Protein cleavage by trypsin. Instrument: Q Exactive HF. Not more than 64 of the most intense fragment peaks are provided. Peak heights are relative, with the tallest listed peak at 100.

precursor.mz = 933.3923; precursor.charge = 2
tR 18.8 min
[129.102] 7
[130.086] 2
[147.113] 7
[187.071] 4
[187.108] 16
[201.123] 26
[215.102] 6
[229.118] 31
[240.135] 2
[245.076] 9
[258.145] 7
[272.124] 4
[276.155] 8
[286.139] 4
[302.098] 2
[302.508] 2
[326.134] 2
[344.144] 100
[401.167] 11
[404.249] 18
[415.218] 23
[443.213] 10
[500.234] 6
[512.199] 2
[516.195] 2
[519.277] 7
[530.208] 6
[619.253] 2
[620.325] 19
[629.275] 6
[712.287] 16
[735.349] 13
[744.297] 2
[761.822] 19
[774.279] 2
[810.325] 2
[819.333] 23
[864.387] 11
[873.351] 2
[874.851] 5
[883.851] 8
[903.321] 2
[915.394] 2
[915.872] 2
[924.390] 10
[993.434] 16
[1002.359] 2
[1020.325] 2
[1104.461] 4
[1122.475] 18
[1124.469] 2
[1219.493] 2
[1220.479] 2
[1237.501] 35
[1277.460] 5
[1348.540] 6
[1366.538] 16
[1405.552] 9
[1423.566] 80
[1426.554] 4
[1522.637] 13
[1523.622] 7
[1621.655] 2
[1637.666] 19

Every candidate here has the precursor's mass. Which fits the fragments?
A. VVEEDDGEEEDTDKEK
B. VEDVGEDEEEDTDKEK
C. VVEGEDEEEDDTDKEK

Choice B, VEDVGEDEEEDTDKEK.

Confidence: 0.99
Peak annotations: 147.113: y1 | 276.155: y2 | 404.249: y3 | 519.277: y4 | 620.325: y5 | 735.349: y6 | 864.387: y7 | 993.434: y8 | 1122.475: y9 | 1237.501: y10 | 619.253: y10 2+ | 1366.538: y11 | 1423.566: y12 | 712.287: y12 2+ | 1522.637: y13 | 761.822: y13 2+ | 1637.666: y14 | 819.333: y14 2+ | 883.851: y15 2+ | 229.118: b2 | 344.144: b3 | 443.213: b4 | 500.234: b5 | 629.275: b6 | 744.297: b7 | 873.351: b8 | 129.102: y1-H2O | 130.086: y1-NH3 | 258.145: y2-H2O | 1104.461: y9-H2O | 1219.493: y10-H2O | 1220.479: y10-NH3 | 1348.540: y11-H2O | 1405.552: y12-H2O | 810.325: y14-H2O 2+ | 874.851: y15-H2O 2+ | 326.134: b3-H2O | 201.123: a2 | 415.218: a4 | 924.390: precursor-H2O 2+ | 187.071: GE internal | 187.108: DV-CO internal | 215.102: DV internal | 245.076: ED internal | 272.124: DVG internal | 286.139: VGE internal | 302.098: GED internal | 401.167: EDVG internal